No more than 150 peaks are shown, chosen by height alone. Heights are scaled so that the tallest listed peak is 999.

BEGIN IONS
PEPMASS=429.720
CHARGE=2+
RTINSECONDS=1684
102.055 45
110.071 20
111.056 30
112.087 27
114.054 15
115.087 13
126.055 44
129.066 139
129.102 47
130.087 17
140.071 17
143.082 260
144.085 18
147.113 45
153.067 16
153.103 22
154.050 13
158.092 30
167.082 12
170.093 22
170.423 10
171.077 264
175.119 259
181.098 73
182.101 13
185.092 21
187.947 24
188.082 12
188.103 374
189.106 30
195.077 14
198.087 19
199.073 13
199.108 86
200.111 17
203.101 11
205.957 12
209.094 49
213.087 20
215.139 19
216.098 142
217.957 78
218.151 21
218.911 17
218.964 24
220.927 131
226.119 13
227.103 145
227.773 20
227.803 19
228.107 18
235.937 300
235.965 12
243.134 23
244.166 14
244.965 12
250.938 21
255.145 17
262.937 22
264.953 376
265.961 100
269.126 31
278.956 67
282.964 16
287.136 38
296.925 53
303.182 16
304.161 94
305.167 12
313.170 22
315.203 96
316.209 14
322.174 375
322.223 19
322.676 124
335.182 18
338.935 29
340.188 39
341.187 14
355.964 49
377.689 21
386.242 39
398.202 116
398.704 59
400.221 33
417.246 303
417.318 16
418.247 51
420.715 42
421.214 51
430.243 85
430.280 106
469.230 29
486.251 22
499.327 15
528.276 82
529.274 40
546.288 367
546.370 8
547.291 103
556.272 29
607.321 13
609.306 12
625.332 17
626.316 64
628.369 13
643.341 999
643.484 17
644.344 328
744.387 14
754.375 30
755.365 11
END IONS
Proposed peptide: NTPEIER
P(correct): 0.99
Modifications: none
Theoretical neutral mass: 857.4243 Da
Share of listed intensity explained: 57%
Bonds covered: 6 of 6
Observed mass: 857.425 Da
Stretches of unproven order: none
Peak assignments: 175.119 [y1] | 304.161 [y2] | 417.246 [y3] | 546.288 [y4] | 643.341 [y5] | 322.174 [y5^2] | 744.387 [y6] | 216.098 [b2] | 158.092 [y1-17] | 287.136 [y2-17] | 400.221 [y3-17] | 528.276 [y4-18] | 625.332 [y5-18] | 626.316 [y5-17] | 313.170 [y5-18^2] | 198.087 [b2-18] | 199.073 [b2-17] | 188.103 [a2] | 420.715 [precursor-18^2] | 181.098 [internal TP-18] | 199.108 [internal TP] | 209.094 [internal PE-18] | 215.139 [internal EI-28] | 227.103 [internal PE] | 243.134 [internal EI] | 340.188 [internal PEI] | 469.230 [internal PEIE] | 102.055 [Imm-E] | 112.087 [Imm-R-17] | 182.101 [internal TP-18 13C] | 189.106 [a2 13C] | 200.111 [internal TP 13C] | 228.107 [internal PE 13C] | 305.167 [y2 13C] | 322.676 [y5^2 13C] | 418.247 [y3 13C] | 547.291 [y4 13C] | 644.344 [y5 13C]

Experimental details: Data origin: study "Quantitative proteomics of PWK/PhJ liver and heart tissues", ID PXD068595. The sample was prepared from Mus musculus. Conditions of this sample: strain: PWK/PhJ; material: heart. Protein digestion was performed with trypsin. Spectra from Orbitrap Exploris 480, fragmentation method HCD.